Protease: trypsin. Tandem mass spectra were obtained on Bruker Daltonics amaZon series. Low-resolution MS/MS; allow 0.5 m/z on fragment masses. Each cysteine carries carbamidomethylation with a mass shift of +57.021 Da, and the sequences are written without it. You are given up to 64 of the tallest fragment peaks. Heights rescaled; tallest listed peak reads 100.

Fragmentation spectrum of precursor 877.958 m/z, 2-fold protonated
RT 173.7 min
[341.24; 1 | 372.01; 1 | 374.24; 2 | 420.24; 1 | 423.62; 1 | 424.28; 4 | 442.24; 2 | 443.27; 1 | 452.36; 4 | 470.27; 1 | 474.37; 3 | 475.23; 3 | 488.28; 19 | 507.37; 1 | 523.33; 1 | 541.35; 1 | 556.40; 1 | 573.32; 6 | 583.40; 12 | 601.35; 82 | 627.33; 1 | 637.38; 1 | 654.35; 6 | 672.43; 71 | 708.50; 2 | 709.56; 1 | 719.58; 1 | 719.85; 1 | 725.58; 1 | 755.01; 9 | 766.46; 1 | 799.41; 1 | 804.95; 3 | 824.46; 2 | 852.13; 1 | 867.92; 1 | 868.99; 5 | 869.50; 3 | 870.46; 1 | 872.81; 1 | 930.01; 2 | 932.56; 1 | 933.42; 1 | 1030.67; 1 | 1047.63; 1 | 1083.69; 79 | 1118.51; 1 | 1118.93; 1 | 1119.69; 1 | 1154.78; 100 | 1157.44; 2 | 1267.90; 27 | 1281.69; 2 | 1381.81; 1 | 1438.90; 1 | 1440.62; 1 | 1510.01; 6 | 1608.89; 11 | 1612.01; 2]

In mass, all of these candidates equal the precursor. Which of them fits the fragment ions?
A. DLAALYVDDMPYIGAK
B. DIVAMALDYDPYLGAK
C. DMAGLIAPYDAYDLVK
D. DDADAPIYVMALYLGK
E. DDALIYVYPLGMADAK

Best fit: C
A count of matched b and y ions gives 1 for A, 3 for B, 17 for C, 4 for D and 1 for E.

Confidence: 0.99
Matched peaks: 474.37 = y(4) | 488.28 = b(5) | 573.32 = a(6) | 583.40 = b(6)-H2O | 601.35 = b(6) | 654.35 = b(7)-H2O | 672.43 = b(7) | 708.50 = y(6) | 709.56 = y(6) iso1 | 755.01 = y(14)++ | 868.99 = precursor-H2O++ | 932.56 = b(9) | 1047.63 = b(10) | 1083.69 = y(9) | 1154.78 = y(10) | 1267.90 = y(11) | 1281.69 = b(12) | 1608.89 = b(15)